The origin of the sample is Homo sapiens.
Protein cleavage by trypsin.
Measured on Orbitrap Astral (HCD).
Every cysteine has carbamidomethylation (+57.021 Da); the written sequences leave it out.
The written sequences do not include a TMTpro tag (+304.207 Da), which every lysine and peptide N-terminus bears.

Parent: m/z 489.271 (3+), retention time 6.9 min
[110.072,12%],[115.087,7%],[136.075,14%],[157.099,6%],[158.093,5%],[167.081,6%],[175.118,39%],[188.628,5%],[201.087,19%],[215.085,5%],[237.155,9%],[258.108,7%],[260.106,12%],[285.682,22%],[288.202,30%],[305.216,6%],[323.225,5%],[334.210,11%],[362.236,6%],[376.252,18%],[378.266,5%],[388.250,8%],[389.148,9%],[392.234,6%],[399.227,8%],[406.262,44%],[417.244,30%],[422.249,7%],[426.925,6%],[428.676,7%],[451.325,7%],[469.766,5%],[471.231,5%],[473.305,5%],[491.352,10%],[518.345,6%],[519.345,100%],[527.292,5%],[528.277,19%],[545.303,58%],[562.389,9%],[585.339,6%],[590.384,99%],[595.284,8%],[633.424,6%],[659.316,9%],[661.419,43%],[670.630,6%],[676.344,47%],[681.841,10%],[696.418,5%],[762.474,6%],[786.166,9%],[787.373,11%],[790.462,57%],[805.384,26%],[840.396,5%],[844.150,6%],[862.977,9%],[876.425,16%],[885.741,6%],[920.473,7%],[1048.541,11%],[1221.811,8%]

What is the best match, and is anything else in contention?
TLAAEMQELR
Certainty: very high
Also possible: n/a

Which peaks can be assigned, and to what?
b2 = 519.345, b3 = 590.384, y4 = 545.303, b5 = 790.462, y5 = 676.344, b1 = 406.262, b4 = 661.419, y1 = 175.118, y2 = 288.202, y3 = 417.244, y6 = 805.384, y4-17 = 528.277, internal-AE = 201.087, y7 = 876.425, internal-MQ = 260.106, y6-18 = 787.373, a2 = 491.352, y5-17 = 659.316, a3 = 562.389, internal-EMQ = 389.148, internal-QE = 258.108, intact tag = 305.216, a4 = 633.424, y1-17 = 158.093, y4-18 = 527.292, a1 = 378.266

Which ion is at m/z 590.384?
The peak at m/z 590.384 is the ion b3, which here means the first 3 residues (TLA), charge 1+.

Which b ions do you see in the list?
b1, b2, b3, b4 and b5.

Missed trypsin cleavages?
Count: 0.

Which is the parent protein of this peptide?
Cell cycle and apoptosis regulator protein 2 (CCAR2, Q8N163), residues 856 to 865.